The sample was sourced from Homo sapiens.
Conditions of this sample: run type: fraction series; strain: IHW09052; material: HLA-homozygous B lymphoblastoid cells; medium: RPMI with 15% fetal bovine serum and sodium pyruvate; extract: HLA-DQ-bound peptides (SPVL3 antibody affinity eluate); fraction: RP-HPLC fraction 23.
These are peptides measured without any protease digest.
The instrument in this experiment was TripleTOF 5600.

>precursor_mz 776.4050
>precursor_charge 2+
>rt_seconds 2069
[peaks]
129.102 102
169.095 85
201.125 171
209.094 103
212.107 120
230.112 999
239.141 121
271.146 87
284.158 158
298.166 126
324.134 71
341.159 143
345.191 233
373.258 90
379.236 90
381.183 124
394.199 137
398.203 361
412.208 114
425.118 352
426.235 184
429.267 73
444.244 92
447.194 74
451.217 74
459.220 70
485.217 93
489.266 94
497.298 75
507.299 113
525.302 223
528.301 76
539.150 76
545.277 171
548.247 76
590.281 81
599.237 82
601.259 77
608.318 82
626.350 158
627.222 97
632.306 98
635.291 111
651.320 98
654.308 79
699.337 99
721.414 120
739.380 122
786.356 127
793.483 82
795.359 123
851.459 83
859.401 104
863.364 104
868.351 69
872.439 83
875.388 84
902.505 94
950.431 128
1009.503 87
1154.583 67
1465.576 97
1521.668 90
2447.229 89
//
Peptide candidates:
1. TLQTVTIYSFPAPN (0.99)
Molecular formula: C72H110N16O22 | Precursor mass error: -1.7 ppm | Intensity explained: 33% | Bond coverage: 7 of 13 | From protein: Intercellular adhesion molecule 1 (ICAM1, P05362) | Protein positions: 301-314 | Organism: Homo sapiens | Neutral mass: 1550.795 Da
Fragment matches: y2 230.112, y4-NH3 381.183, y4 398.203, b4-H2O 426.235, b4 444.244, b5-H2O 525.302, y5 545.277, b6-H2O 626.350, y6 632.306, y7 795.359, b8-H2O 902.505, y9 1009.503